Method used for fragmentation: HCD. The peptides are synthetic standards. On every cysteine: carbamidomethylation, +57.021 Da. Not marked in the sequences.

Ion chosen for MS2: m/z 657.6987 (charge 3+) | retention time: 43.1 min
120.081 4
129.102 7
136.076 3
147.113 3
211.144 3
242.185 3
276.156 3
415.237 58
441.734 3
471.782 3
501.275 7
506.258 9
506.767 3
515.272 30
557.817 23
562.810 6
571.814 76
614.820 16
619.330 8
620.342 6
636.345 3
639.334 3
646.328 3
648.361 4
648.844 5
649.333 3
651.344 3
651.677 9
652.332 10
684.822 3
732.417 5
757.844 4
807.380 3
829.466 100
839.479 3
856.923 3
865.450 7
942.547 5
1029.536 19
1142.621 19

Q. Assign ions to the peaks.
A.
ion	m/z
y1 +K	147.113
y2 +E	276.156
y5 +LTE	619.330
y6 +L	732.417
y7 +P	829.466
y7++	415.237
y8 +I	942.547
y8++	471.782
y15++	865.450
b2 +LK	242.185
b8++	441.734
b9 +F	1029.536
b9++	515.272
b10 +I	1142.621
b10++	571.814
b11++ +P	620.342
y1-H2O	129.102
b10-H2O++	562.810
internal IP	211.144
immonium F	120.081

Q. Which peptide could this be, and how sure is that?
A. LKLSHSDTFIPLLTEEK (confidence 0.99)

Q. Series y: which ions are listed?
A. y1, y2, y5, y6, y7, y8 and y15.

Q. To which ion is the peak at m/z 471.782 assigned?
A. The ion y8++ accounts for m/z 471.782: the last 8 residues (IPLLTEEK), charge 2+.

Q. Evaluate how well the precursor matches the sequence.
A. +0.9 ppm, based on a calculated m/z of 657.6981.

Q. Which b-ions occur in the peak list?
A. b2, b8, b9, b10 and b11.